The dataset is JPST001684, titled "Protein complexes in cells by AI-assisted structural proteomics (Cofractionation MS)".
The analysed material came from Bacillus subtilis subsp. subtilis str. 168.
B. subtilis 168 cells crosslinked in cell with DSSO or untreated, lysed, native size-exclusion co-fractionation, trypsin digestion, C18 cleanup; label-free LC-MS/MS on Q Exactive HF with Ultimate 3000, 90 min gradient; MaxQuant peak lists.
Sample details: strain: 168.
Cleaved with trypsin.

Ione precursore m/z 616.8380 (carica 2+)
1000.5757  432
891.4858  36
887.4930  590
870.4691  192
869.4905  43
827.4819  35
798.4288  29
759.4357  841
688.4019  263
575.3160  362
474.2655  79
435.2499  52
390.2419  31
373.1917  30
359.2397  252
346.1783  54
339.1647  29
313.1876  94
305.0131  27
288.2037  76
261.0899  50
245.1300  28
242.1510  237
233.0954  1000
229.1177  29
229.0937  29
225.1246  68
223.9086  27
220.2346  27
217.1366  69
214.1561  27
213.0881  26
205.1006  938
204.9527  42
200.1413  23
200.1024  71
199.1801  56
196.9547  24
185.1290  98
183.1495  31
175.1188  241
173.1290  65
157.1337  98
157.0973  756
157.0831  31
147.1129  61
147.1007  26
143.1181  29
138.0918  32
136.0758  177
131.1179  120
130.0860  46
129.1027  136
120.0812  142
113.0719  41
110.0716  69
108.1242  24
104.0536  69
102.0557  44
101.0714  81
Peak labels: 175.1188 is y1, 288.2037 is y2, 359.2397 is y3, 474.2655 is y4, 575.3160 is y5, 688.4019 is y6, 759.4357 is y7, 887.4930 is y8, 1000.5757 is y9, 233.0954 is b2, 346.1783 is b3, 869.4905 is y8-H2O, 870.4691 is y8-NH3, 435.2499 is y8-H2O^2, 205.1006 is a2, 157.1337 is int AI-CO, 185.1290 is int AI, 200.1024 is int QA, 214.1561 is int IQ-CO, 217.1366 is int MI-CO, 242.1510 is int IQ, 245.1300 is int MI, 313.1876 is int IQA, 373.1917 is int MIQ, 101.0714 is imm Q, 104.0536 is imm M
Best hit: TMIQAITDALR
Estimated probability: 99%
Lower-ranked matches: none in contention
Calculated monoisotopic mass: 1231.6595 Da
Error: +1.6 ppm
Cleavages seen: 9 of 10
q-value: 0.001
Species: Bacillus subtilis
Order not fixed by the main ion series: T1-M2